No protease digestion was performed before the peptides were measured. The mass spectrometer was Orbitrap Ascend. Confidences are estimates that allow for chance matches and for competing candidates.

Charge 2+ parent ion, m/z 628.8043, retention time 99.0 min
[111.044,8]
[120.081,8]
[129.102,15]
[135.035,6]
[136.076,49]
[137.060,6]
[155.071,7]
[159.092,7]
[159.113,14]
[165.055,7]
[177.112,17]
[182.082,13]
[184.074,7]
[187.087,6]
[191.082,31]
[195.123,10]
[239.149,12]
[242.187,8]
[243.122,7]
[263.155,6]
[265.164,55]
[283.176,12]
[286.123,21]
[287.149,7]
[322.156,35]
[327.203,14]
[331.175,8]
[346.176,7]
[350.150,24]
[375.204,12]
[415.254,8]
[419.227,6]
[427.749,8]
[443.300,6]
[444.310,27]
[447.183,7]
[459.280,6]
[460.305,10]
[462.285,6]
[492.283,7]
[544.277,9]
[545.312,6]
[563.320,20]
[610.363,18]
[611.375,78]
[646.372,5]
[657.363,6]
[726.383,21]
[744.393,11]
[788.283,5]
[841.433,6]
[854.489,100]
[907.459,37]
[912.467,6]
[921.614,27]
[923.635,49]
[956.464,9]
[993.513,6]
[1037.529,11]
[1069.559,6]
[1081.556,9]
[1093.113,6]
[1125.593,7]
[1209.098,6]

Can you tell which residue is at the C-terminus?
Y (tyrosine).

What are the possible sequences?
YWYSLKAYY (99%)

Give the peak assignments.
136.076 is immonium Y | 159.092 is immonium W | 182.082 is y1 | 322.156 is a2 | 350.150 is b2 | 492.283 is internal YSLK | 544.277 is y4 | 657.363 is y5 | 726.383 is y6-H2O | 744.393 is y6 | 841.433 is b6 | 907.459 is y7 | 912.467 is b7

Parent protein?
ATP-binding cassette sub-family G member 1 (ABCG1, P45844), residues 491 to 499 (other genes whose proteins hold it: 1).

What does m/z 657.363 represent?
What appears at m/z 657.363 is y5, namely the last 5 residues (LKAYY), charge 1+.

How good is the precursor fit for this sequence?
Theoretical m/z 628.8030; mass error +2.1 ppm.